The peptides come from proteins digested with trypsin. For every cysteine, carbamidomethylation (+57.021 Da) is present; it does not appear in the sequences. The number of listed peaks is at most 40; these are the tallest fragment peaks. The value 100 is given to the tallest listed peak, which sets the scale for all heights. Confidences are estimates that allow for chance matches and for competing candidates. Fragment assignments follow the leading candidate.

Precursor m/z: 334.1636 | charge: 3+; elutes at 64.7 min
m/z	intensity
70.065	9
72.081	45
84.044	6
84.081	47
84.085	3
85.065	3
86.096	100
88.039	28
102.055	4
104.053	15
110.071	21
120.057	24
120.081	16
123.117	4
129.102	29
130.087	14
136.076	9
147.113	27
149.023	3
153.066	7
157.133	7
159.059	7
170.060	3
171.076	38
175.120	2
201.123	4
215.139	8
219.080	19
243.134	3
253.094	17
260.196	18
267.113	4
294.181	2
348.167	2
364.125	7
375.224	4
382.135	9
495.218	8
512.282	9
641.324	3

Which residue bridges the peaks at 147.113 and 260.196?
Gap 113.083: leucine or isoleucine (L/I), residue mass 113.084.

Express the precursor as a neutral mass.
Take the m/z, subtract 1.00728, multiply what remains by 3, and you get 999.469 Da.

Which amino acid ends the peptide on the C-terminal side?
Lysine, K.

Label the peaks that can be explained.
86.096 is imm L/I, 84.081 is imm K-NH3, 129.102 is y1-H2O, 88.039 is a1, 147.113 is y1, 110.071 is imm H, 219.080 is a2, 260.196 is y2, 253.094 is int. HD, 104.053 is imm M, 130.087 is y1-NH3, 512.282 is y4, 382.135 is int. EHD, 215.139 is int. LE-CO, 495.218 is int. LEHD, 364.125 is int. EHD-H2O, 84.044 is imm E-H2O, 102.055 is imm E, 375.224 is y3, 641.324 is y5, 243.134 is int. LE

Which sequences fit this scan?
DMLEHDLK (secure)

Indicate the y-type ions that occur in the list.
y1, y2, y3, y4 and y5.

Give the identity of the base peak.
That's imm L/I at m/z 86.096, in other words the immonium ion of leucine or isoleucine.

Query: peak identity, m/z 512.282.
At m/z 512.282: y4, corresponding to the last 4 residues (HDLK), charge 1+.

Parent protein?
GDP-mannose 4,6-dehydratase (gmd, A0A7K1NZT1, Helicobacter pylori), residues 354 to 361.